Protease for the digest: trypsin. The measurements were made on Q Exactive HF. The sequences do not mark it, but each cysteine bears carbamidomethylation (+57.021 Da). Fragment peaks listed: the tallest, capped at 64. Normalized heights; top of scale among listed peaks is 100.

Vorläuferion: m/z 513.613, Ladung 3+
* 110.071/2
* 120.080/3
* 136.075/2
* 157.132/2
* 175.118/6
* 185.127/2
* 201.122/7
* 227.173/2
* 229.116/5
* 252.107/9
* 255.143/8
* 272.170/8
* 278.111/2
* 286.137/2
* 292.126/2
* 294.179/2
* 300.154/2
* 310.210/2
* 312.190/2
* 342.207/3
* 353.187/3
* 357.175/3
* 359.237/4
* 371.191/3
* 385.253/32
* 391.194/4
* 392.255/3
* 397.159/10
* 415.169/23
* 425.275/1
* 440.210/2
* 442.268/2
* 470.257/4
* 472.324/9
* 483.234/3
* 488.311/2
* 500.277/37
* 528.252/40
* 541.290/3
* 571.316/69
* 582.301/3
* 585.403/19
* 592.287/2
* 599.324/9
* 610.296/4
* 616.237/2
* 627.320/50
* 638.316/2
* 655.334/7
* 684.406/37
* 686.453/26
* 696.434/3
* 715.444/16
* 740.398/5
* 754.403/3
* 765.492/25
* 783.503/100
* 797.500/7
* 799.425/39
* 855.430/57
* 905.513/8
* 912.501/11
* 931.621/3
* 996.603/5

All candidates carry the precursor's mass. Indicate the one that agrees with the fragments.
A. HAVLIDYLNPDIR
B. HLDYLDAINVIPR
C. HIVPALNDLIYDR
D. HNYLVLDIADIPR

D, i.e. HNYLVLDIADIPR. In terms of matched b and y ions, the counts are 2 for A, 4 for B, 1 for C and 13 for D.

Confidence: 0.99
Ion assignments: 571.316 is y5, 855.430 is b7, 627.320 is b5, 528.252 is b4, 799.425 is y7, 500.277 is y4, 385.253 is y3, 415.169 is b3, 912.501 is y8, 397.159 is b3-H2O, 252.107 is b2, 599.324 is a5, 272.170 is y2, 255.143 is y2-NH3, 201.122 is int LD-CO, 175.118 is y1, 229.116 is int LD, 740.398 is b6, 391.194 is int NYL, 610.296 is b5-NH3, 185.127 is int IA, 136.075 is immonium Y, 110.071 is immonium H, 157.132 is int IA-CO, 278.111 is int NY, 300.154 is int DIA